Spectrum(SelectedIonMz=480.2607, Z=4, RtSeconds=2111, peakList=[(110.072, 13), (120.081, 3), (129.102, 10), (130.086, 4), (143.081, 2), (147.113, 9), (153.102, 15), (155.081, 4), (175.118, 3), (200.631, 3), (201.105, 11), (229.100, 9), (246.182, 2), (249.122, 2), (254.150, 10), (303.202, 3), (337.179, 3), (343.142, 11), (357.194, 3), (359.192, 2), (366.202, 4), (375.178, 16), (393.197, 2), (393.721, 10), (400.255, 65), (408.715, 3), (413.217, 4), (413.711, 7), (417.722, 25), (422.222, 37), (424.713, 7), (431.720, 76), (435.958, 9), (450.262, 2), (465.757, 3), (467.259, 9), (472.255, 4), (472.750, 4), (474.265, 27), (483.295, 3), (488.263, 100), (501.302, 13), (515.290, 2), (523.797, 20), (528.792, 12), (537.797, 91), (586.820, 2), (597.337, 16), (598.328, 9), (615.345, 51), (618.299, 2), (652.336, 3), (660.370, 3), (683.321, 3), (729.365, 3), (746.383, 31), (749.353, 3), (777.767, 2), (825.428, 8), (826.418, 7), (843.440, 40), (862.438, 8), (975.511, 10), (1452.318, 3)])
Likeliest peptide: HKQHSMILVPMNTPGVK at M+1
Assignment confidence: fairly high, 90%
Chemical formula: C84H141N25O22S2; Share of listed intensity explained: 78%; Source protein: Acyl-CoA dehydrogenase family member 11 (ACAD11, Q709F0); Residues: 564-580; Measured neutral mass: 1917.014 Da (M+1 peak); Residues the ladder does not order: H1-M6
Fragment assignments: 488.263 -> b8++; 537.797 -> b9++; 431.720 -> b7++; 400.255 -> y4; 615.345 -> y6; 843.440 -> y8; 422.222 -> y8++; 746.383 -> y7; 375.178 -> b6++; 597.337 -> y6-H2O; 110.072 -> Imm-H; 501.302 -> y5; 528.792 -> b9-H2O++; 343.142 -> int(PMN); 201.105 -> int(PM-CO); 254.150 -> int(PGV); 129.102 -> y1-H2O; 975.511 -> b8; 147.113 -> y1; 229.100 -> int(PM); 862.438 -> b7; 825.428 -> y8-H2O; 826.418 -> y8-NH3; 413.711 -> y8-NH3++; 155.081 -> int(PG); 130.086 -> y1-NH3; 413.217 -> y8-H2O++; 303.202 -> y3; 729.365 -> y7-NH3; 749.353 -> b6; 200.631 -> y4++; 483.295 -> y5-H2O; 246.182 -> y2

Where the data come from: Sample origin: Homo sapiens. Digest: trypsin. Fragmentation = HCD.